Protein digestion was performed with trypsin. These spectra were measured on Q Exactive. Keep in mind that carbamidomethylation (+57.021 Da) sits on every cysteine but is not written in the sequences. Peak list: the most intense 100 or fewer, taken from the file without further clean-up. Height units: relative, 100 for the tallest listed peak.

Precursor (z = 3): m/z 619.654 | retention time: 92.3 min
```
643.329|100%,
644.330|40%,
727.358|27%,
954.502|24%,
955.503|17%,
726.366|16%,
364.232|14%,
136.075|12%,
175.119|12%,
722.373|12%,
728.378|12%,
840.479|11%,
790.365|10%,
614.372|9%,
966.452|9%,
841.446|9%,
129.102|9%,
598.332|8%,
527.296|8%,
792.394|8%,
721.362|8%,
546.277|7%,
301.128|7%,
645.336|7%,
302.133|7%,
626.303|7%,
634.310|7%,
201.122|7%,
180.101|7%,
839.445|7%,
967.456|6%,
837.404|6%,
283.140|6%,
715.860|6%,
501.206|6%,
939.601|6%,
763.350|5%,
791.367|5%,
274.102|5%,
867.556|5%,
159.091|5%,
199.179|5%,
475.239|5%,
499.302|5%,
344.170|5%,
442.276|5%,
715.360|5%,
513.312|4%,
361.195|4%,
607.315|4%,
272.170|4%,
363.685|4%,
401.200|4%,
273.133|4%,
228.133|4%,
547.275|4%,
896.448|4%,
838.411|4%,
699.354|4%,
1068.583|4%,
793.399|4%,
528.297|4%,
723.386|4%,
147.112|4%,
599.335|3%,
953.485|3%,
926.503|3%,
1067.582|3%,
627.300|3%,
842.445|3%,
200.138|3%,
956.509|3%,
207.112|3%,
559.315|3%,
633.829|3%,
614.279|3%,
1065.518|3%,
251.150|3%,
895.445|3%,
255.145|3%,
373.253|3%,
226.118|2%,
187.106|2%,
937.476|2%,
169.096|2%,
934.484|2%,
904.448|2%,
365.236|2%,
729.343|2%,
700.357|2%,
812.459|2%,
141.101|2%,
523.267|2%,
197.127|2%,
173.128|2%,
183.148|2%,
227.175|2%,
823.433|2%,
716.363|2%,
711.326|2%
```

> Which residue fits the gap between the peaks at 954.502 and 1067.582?
The two peaks differ by 113.080; this matches leucine or isoleucine (L/I), residue mass 113.084.

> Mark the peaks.
y1 at 175.119, y2 at 361.195, y3 at 475.239, y4 at 546.277, y5 at 643.329, y6 at 790.365, b2 at 227.175, b3 at 364.232, b4 at 527.296, b5 at 598.332, b8 at 954.502, b9 at 1067.582, y2-NH3 at 344.170, y5-NH3 at 626.303, y6-CH4SO at 726.366, y7-CH4SO at 839.445, y8-CH4SO at 953.485, b4-H2O 2+ at 255.145, b8-NH3 at 937.476, a2 at 199.179, a4 at 499.302, a8 at 926.503, PA-CO internal at 141.101, PA internal at 169.096, IN-CO internal at 200.138, IN internal at 228.133, LH internal at 251.150, HY-CO internal at 273.133, PAN internal at 283.140, HY internal at 301.128, HYAE internal at 501.206, immonium Y at 136.075, immonium W at 159.091, b3 iso1 at 365.236, b4 iso1 at 528.297, y4 iso1 at 547.275, b5 iso1 at 599.335, y5 iso1 at 644.330, y5 iso2 at 645.336, y6 iso1 at 791.367, b8 iso1 at 955.503, b8 iso2 at 956.509, b9 iso1 at 1068.583

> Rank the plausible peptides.
LLHYAEINIM[Oxidation]PANWR 99%